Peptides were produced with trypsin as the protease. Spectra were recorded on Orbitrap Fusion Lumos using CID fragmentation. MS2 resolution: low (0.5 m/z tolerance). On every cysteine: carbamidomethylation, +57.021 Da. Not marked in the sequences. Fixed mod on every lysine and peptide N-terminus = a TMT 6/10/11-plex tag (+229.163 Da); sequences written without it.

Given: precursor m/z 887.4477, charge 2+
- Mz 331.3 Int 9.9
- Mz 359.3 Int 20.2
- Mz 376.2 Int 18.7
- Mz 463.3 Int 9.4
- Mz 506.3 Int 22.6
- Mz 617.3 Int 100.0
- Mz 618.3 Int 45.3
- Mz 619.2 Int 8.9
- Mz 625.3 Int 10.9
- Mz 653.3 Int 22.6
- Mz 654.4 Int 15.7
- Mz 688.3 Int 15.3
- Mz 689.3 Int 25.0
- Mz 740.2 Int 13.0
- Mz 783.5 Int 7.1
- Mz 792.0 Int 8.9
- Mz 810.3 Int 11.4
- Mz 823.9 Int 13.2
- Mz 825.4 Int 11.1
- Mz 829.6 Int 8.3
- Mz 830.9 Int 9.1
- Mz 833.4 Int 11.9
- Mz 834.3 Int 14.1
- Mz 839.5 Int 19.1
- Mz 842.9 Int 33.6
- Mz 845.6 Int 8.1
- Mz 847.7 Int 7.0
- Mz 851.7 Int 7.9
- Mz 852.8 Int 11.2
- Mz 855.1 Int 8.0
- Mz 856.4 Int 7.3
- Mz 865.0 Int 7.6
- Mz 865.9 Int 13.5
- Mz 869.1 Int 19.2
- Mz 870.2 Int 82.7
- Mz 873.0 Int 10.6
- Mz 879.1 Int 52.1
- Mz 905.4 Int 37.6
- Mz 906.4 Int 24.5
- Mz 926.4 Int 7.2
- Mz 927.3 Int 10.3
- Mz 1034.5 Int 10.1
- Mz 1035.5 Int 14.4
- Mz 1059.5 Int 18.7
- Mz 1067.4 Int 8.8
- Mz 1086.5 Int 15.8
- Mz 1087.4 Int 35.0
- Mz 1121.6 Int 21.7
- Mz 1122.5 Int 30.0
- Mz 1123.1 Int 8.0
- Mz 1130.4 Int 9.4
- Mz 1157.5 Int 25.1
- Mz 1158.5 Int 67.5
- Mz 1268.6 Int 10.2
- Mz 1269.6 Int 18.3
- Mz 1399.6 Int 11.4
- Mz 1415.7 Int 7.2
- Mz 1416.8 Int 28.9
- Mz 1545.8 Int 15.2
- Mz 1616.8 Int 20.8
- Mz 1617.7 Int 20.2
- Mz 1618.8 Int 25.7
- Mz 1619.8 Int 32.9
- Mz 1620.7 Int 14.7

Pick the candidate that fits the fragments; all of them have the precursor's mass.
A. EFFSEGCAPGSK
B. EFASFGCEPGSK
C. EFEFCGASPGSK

Answer: A (EFFSEGCAPGSK).

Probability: 99%
Fragment assignments: y4 (617.3), y4 13C (618.3), y7 (905.4), b8 (1157.5), y7 13C (906.4), b2 (506.3), b3 (653.3), y9 (1121.6), b1 or y1-17 (359.3), y1 (376.2), b7 (1086.5), y5 (688.3), b4 (740.2), a3 (625.3), y10 (1268.6), y8 (1034.5), y2 (463.3), b6 (926.4), y11 (1415.7)